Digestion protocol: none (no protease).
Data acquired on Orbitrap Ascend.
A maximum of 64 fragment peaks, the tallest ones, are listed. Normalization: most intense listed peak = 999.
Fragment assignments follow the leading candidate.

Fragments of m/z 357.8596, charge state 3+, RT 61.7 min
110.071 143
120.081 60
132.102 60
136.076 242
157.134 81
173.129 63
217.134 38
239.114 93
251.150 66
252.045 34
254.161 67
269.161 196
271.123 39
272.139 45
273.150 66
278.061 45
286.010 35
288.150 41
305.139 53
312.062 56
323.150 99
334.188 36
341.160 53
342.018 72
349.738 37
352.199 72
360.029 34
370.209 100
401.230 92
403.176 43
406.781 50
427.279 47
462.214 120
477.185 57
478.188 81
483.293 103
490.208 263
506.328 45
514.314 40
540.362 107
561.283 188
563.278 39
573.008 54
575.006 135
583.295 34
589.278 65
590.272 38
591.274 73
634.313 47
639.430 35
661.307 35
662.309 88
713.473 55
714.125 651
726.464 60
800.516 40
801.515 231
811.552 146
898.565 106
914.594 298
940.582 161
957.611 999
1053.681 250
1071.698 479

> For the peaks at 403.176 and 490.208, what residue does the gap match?
Gap 87.032: serine (S), residue mass 87.032.

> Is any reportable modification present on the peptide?
No, none to report.

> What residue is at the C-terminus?
Leucine or isoleucine [L/I].

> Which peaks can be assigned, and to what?
110.071 imm H
132.102 y1+
251.150 y2-H2O+
269.161 y2+
271.123 b2-NH3+
288.150 b2+
352.199 y3-H2O+
370.209 y3+
403.176 b3+
462.214 a4+
483.293 y4+
490.208 b4+
561.283 a5+
589.278 b5+

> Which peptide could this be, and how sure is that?
1. MRDSVLTHL | 99%

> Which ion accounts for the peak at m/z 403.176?
m/z 403.176 = b3+; the first 3 residues (MRD), charge 1+.

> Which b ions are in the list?
b2, b3, b4 and b5.

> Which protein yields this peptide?
ATP-binding cassette sub-family G member 1 (ABCG1, P45844), residues 417 to 425.

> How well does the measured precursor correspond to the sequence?
The deviation from the calculated m/z of 357.8587 is +2.5 ppm.